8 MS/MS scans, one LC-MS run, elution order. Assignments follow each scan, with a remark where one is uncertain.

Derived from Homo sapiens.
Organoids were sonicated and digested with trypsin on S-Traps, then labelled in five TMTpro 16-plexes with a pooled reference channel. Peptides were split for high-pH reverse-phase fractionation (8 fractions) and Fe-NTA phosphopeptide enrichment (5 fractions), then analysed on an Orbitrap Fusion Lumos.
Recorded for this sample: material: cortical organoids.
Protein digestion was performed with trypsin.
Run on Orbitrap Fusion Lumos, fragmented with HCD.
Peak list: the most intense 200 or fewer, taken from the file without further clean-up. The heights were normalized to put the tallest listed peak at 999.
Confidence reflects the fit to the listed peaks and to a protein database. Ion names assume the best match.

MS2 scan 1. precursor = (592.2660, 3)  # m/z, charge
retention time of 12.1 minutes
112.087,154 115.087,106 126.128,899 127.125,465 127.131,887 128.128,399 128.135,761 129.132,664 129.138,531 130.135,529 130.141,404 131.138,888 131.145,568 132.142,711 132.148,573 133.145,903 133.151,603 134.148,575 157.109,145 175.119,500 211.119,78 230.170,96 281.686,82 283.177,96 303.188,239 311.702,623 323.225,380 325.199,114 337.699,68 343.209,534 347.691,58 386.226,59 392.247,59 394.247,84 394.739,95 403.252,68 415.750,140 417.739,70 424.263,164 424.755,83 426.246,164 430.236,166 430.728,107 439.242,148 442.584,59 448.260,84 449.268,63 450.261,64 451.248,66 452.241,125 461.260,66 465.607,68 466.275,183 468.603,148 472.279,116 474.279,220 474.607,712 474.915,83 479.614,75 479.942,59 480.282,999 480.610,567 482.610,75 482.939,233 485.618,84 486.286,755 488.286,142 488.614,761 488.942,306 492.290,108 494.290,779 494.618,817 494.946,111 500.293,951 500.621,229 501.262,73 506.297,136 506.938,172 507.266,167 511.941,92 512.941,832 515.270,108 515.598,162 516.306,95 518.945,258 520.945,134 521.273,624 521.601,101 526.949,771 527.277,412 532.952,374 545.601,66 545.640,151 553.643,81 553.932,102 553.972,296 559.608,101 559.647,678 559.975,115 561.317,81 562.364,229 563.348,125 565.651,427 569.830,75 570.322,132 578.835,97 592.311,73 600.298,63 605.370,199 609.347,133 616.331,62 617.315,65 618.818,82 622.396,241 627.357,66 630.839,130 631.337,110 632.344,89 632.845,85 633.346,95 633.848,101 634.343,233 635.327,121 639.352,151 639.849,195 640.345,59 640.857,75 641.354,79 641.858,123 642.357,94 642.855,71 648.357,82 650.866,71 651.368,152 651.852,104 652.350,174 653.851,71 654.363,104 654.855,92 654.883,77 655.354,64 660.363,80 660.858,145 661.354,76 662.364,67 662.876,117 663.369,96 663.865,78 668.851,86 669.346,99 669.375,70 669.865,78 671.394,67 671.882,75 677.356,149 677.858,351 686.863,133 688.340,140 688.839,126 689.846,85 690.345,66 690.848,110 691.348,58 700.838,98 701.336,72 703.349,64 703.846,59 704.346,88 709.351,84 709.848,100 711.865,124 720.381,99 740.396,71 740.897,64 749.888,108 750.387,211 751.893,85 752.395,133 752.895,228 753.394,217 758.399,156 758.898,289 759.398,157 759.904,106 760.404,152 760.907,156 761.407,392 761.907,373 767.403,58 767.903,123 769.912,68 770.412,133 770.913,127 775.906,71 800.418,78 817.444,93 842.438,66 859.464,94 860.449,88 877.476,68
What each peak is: -
Best match: unassigned

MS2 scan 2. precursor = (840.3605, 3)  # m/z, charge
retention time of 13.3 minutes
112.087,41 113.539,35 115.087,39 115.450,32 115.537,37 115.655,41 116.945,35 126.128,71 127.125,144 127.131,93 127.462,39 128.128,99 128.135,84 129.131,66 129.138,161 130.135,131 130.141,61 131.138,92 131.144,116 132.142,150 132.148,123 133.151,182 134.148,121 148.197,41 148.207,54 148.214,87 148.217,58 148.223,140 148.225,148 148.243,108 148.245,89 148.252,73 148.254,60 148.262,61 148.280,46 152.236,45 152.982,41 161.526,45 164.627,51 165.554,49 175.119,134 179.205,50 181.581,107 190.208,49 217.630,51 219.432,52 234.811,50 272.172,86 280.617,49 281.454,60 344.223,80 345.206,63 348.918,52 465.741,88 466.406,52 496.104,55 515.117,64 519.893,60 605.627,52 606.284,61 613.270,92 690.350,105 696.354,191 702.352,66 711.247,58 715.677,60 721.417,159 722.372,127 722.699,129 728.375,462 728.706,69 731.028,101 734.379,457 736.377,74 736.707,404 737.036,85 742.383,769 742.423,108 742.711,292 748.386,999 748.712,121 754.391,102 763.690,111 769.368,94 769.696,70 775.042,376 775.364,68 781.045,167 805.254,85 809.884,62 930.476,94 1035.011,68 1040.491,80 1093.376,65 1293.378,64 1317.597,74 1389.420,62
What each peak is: -
Best match: none found

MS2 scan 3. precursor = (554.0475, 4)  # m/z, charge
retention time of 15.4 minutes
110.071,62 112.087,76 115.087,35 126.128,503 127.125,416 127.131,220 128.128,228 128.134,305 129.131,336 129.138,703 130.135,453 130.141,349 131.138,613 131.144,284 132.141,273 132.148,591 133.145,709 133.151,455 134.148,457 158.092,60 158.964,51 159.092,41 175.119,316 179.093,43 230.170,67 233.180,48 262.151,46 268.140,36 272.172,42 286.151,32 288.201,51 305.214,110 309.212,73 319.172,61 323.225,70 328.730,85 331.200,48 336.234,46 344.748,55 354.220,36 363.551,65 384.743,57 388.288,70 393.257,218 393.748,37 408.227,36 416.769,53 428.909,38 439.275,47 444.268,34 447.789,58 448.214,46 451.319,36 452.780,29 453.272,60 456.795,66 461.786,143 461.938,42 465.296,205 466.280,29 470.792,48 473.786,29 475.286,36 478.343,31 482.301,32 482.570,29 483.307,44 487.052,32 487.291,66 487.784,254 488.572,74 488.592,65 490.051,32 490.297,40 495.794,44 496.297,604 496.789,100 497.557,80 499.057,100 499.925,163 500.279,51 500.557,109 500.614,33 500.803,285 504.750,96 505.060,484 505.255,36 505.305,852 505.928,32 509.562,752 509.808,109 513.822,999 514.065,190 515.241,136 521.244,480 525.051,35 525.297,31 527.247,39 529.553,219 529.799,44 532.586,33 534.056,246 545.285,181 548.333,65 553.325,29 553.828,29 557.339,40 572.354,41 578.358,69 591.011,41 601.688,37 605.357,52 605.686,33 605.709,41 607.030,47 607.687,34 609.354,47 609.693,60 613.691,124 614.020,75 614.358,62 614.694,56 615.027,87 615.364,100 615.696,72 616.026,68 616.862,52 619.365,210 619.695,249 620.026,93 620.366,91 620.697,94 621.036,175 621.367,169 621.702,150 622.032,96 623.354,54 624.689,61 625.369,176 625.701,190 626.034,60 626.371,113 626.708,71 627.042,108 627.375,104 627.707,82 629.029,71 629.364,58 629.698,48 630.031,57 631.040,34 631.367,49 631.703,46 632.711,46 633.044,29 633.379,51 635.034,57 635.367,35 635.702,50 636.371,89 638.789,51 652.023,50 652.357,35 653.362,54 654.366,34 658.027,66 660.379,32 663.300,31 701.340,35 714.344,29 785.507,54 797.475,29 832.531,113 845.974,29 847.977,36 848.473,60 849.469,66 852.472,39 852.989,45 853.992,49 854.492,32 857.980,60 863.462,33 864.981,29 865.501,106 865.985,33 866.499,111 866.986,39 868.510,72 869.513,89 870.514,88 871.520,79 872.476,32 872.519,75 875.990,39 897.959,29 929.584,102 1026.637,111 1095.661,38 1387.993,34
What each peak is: -
Best match: none found

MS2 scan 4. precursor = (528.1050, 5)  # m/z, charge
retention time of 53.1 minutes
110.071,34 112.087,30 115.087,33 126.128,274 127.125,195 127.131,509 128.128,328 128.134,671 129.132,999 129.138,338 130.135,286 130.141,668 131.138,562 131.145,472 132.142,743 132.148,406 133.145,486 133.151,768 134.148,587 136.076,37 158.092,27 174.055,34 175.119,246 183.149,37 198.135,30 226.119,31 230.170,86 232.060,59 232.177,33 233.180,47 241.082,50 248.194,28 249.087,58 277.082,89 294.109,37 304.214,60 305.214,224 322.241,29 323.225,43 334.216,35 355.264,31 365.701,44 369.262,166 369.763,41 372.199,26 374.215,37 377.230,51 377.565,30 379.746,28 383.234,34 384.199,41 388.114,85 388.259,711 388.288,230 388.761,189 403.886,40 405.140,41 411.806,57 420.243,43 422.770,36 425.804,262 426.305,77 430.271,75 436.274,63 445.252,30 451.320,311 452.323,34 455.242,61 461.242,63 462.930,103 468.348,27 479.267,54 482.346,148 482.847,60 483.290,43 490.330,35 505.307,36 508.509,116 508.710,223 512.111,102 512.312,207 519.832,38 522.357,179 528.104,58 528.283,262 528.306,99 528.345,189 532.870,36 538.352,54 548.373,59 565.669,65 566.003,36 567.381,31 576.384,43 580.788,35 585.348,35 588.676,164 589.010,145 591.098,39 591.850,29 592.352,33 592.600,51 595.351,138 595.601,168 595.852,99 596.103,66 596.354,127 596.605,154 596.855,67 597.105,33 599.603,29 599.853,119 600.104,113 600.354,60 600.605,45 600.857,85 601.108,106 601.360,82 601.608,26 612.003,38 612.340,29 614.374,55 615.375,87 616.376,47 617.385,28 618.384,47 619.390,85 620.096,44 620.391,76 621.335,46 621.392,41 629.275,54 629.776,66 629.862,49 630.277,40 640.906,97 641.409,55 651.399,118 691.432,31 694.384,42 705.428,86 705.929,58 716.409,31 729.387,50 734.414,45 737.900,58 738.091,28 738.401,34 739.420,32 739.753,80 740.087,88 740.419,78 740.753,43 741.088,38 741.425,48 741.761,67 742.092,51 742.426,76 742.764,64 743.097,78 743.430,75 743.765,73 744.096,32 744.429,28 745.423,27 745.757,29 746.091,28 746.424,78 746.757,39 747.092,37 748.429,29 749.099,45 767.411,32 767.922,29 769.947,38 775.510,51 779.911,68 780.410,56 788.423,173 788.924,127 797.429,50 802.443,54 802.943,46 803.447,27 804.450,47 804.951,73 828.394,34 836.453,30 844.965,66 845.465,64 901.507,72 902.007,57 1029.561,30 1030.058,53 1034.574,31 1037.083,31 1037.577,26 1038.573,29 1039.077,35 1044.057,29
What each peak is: -
Best match: no confident match

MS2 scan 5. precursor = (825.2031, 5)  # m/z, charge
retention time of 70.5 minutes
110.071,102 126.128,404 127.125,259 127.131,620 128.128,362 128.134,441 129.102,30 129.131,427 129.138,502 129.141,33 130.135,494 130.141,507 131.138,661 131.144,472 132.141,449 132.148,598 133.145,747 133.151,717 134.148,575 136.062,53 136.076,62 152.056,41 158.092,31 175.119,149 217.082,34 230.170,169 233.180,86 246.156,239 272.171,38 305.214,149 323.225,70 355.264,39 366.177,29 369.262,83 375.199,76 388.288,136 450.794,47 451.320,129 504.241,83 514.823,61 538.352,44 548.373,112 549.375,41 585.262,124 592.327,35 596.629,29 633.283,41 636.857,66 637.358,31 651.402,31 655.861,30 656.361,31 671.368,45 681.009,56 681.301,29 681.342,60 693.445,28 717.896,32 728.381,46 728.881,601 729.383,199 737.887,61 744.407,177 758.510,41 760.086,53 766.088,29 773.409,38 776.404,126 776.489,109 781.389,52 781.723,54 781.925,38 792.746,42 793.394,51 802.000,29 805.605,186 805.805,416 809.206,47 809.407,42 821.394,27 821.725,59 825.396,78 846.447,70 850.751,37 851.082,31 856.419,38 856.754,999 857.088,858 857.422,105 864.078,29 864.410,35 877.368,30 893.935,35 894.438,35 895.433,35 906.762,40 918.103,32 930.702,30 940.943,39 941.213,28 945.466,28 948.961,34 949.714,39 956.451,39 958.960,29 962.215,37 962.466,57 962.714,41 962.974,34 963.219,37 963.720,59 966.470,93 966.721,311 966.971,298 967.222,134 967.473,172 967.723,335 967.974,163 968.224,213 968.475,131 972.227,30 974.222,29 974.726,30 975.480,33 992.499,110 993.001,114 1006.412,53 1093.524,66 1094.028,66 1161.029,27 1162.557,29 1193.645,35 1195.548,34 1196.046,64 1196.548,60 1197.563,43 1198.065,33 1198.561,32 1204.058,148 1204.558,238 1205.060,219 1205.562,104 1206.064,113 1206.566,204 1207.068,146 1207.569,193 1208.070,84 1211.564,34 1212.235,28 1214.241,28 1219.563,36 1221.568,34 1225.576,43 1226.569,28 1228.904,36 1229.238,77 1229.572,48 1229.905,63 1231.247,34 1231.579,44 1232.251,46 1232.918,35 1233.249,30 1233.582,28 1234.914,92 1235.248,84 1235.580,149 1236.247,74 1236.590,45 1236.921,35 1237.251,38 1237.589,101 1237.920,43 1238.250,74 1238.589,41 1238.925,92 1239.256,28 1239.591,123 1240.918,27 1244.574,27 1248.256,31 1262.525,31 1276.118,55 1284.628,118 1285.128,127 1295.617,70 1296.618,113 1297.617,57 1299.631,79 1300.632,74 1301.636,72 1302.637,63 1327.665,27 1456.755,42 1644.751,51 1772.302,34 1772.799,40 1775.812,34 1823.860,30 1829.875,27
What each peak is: -
Best match: unassigned

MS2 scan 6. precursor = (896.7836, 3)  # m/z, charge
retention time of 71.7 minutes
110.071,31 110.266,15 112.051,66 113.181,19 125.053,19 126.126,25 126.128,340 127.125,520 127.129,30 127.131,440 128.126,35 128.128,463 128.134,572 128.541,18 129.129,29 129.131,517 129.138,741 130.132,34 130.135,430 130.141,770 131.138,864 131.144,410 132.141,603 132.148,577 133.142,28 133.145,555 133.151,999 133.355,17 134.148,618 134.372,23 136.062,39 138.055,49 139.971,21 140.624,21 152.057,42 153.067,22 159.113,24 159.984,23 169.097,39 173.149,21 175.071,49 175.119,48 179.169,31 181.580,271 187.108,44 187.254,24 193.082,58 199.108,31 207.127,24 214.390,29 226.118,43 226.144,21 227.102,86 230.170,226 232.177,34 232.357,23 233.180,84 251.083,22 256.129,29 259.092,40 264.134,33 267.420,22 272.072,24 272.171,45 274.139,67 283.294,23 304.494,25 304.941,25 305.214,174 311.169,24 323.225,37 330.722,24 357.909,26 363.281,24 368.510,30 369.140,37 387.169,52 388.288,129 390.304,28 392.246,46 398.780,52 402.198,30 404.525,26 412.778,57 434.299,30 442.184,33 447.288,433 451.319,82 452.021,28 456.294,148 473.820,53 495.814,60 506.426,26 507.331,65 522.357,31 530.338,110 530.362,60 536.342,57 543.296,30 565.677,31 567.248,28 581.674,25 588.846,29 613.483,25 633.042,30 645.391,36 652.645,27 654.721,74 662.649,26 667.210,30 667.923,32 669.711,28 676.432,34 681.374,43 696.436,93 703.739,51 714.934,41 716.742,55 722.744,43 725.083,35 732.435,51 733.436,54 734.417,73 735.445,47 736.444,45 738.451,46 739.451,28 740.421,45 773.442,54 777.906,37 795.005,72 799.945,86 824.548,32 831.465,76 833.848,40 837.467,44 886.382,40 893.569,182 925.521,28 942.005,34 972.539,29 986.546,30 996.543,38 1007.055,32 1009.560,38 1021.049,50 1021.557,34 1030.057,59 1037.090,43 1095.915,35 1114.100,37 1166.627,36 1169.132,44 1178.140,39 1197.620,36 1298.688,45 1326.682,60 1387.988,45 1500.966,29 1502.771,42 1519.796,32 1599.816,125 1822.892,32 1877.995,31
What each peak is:
* 126.13 = reporter ion
* 126.13 = reporter ion
* 127.13 = reporter ion
* 127.13 = reporter ion
* 127.13 = reporter ion
* 128.13 = reporter ion
* 128.13 = reporter ion
* 128.13 = reporter ion
* 129.13 = reporter ion
* 129.13 = reporter ion
* 129.14 = reporter ion
* 130.13 = reporter ion
* 130.14 = reporter ion
* 130.14 = reporter ion
* 131.14 = reporter ion
* 131.14 = reporter ion
* 132.14 = reporter ion
* 132.15 = reporter ion
* 133.14 = reporter ion
* 133.15 = reporter ion
* 133.15 = reporter ion
* 134.15 = reporter ion
* 305.21 = tag ion
* 392.25 = b1
* 434.30 = y1-NH3
* 451.32 = y1
* 522.36 = y2
* 732.44 = b4
* 740.42 = b12(2+)
Best match: (+304.21)-SPSRLSPAQGPPQPQS(+79.97)S(+79.97)AK(+304.21) (prob. 30%)

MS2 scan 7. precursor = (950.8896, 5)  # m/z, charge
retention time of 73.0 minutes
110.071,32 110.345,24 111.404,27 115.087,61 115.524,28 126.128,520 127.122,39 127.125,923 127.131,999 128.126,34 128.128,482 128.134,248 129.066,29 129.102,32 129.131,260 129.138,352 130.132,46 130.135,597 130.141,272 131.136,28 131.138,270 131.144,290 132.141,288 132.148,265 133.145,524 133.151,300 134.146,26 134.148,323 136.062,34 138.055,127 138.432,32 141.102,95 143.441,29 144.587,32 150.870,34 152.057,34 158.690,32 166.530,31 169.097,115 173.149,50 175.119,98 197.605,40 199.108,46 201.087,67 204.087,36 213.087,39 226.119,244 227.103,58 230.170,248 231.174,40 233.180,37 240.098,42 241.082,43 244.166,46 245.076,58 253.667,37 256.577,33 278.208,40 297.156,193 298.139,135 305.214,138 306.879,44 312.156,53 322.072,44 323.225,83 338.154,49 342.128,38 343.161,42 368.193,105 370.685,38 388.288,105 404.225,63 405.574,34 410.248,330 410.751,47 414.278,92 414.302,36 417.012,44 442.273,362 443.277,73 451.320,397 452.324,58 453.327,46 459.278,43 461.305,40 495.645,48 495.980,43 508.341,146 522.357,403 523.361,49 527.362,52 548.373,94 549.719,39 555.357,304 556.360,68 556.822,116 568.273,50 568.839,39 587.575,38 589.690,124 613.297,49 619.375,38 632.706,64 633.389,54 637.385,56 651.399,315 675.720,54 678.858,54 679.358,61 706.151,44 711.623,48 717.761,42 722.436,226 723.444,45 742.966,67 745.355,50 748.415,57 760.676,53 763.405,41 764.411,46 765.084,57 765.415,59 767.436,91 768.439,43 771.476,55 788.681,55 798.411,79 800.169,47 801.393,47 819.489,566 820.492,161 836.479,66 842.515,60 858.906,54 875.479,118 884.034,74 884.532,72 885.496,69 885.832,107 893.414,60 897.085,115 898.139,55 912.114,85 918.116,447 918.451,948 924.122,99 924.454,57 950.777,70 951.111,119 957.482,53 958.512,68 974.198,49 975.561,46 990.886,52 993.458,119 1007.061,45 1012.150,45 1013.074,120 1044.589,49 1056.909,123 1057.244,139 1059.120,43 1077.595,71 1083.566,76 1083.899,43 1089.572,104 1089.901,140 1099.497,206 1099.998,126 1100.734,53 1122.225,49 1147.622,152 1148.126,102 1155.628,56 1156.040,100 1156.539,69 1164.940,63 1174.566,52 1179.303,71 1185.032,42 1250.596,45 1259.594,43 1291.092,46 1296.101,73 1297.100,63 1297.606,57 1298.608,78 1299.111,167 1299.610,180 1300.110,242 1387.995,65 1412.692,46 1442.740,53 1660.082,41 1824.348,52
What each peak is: -
Best match: not identified

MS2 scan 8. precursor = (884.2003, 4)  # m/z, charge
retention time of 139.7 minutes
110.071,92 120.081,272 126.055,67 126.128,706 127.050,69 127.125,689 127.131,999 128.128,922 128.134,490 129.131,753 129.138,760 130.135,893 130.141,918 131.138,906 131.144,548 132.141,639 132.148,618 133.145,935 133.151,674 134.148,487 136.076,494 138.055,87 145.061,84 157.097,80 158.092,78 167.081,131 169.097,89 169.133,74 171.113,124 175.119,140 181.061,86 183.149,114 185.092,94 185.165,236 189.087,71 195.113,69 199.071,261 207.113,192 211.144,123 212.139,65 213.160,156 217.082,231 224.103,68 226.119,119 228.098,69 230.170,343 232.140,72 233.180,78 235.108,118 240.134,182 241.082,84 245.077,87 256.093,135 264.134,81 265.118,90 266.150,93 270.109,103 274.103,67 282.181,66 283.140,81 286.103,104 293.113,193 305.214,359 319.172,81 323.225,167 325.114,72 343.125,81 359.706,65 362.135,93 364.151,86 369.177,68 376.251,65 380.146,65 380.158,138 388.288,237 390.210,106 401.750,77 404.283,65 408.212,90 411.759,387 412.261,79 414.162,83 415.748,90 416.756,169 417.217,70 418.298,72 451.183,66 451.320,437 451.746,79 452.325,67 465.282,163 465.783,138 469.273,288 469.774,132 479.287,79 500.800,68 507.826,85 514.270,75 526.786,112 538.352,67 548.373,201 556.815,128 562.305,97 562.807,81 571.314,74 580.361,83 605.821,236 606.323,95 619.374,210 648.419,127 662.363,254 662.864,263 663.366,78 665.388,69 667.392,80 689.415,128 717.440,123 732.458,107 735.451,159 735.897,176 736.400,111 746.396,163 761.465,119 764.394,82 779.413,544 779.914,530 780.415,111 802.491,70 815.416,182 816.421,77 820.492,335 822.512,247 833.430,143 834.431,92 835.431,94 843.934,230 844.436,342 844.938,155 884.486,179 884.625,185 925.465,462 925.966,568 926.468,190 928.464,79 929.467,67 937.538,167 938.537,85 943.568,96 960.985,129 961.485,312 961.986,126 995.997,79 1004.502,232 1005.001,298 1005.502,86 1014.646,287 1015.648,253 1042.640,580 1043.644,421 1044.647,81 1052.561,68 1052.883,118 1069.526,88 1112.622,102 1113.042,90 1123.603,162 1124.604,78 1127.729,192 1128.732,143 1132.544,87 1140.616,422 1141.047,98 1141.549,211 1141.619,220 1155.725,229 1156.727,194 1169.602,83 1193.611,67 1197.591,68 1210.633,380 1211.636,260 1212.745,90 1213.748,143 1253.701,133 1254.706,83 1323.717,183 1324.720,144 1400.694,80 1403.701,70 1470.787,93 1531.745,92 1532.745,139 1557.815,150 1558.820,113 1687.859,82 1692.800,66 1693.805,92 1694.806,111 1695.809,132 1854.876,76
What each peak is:
* 120.08 = imm(F)
* 126.13 = reporter ion
* 127.13 = reporter ion
* 127.13 = reporter ion
* 128.13 = reporter ion
* 128.13 = reporter ion
* 129.13 = reporter ion
* 129.14 = reporter ion
* 130.14 = reporter ion
* 130.14 = reporter ion
* 131.14 = reporter ion
* 131.14 = reporter ion
* 132.14 = reporter ion
* 132.15 = reporter ion
* 133.15 = reporter ion
* 133.15 = reporter ion
* 134.15 = reporter ion
* 158.09 = y1-NH3
* 175.12 = y1
* 305.21 = tag ion
* 411.76 = y4(2+)
* 412.26 = y4(2+) 13C
* 469.27 = y5(2+)
* 469.77 = y5(2+) 13C
* 662.36 = y9(2+)
* 662.86 = y9(2+) 13C
* 663.37 = y9(2+) 13C2
* 735.90 = y10(2+)
* 736.40 = y10(2+) 13C
* 822.51 = y4
* 937.54 = y5
* 938.54 = y5 13C
* 1323.72 = y9
* 1324.72 = y9 13C
* 1470.79 = y10
Best match: (+304.21)-SSASSTFTSVPSMGIGMMFSTPTDNTK(+304.21)R (prob. 35%)